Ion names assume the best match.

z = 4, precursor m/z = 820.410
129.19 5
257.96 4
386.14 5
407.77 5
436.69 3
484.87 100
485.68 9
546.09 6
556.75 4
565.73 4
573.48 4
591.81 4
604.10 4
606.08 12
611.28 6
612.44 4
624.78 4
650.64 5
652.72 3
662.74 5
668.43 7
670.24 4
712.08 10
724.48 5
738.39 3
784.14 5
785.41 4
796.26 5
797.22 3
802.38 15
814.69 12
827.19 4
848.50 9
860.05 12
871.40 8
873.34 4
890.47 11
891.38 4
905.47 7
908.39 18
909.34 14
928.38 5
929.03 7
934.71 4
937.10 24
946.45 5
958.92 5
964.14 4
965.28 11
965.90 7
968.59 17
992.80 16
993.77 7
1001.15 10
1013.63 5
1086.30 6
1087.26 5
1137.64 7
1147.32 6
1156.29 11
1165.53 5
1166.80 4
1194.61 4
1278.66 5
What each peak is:
m/z 484.87: y10++
m/z 606.08: y20+++
m/z 611.28: b7+
m/z 668.43: b8+
m/z 712.08: y15++
m/z 802.38: y18-H2O++
m/z 814.69: y8+
m/z 860.05: y19++
m/z 890.47: y30+++
m/z 908.39: y20++ or y31-NH3+++
m/z 937.10: y21++
m/z 965.28: y33+++
m/z 968.59: y10+
m/z 1001.15: y22++
m/z 1086.30: y24++
m/z 1156.29: b27++ or y26-H2O++
m/z 1278.66: b15+
Shortlist:
1. AGEQGPAGPQGSAGLQGPPGAAGPKGDPGPKGEQGAK | strong
Theoretical neutral mass: 3277.6076 Da | Cleavages seen: 11 of 36 | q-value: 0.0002 | Source protein: Collagen-like protein (TK0001_5335, A0A2N9AX65) | Location: 141-177 | Order not fixed by the main ion series: A1-Q4, G5-A7, P9-A13, G14-L15, P19-A22, G23-D27, P28-G29, P30-K37

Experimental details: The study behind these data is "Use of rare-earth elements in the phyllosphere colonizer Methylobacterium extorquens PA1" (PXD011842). Origin (species): Methylorubrum extorquens PA1. Recorded for this sample: strain: PA1; material: bacterial cells. The enzyme used for digestion was trypsin. Instrument used: Orbitrap Fusion. Fragmentation used: HCD. Low-resolution MS/MS; allow 0.5 m/z on fragment masses.